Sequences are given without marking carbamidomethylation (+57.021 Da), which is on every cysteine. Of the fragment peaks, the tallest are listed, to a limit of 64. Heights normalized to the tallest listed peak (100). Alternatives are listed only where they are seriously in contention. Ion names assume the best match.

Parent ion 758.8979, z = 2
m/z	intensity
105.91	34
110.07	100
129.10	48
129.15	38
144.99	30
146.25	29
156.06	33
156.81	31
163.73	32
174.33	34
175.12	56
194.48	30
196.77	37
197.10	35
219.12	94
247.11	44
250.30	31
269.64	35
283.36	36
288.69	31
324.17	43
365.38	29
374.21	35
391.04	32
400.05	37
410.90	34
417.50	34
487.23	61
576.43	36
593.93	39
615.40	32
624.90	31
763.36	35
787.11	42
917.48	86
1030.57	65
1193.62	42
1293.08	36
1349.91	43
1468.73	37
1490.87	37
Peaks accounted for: [(175.12, "y1"), (917.48, "y8"), (1030.57, "y9"), (1193.62, "y10"), (324.17, "b3"), (487.23, "b4"), (110.07, "imm(H)")]
Matches: {"VSHYIINSISNNR": "90%"}
Mods: none
Molecular formula: C65H105N21O21
Precursor error: +1.2 ppm
Intensity explained: 27%
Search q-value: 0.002
Order not fixed by the main ion series: V1-H3, I6-N12

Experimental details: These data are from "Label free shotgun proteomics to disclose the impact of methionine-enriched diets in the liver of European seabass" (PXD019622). Sample from Dicentrarchus labrax. Liver protein extracted in urea/thiourea/CHAPS, 2-D cleanup, SP3 preparation, Trypsin/LysC digestion; nanoLC on 50 cm C18 EASY-Spray column coupled to Q Exactive, positive DDA top-10 HCD; TOP3 precursor-intensity label-free quantification. Experimental condition: material: liver; time: 85 days of feeding. Cleavage enzyme: trypsin. Measurements were performed with Q Exactive as the instrument.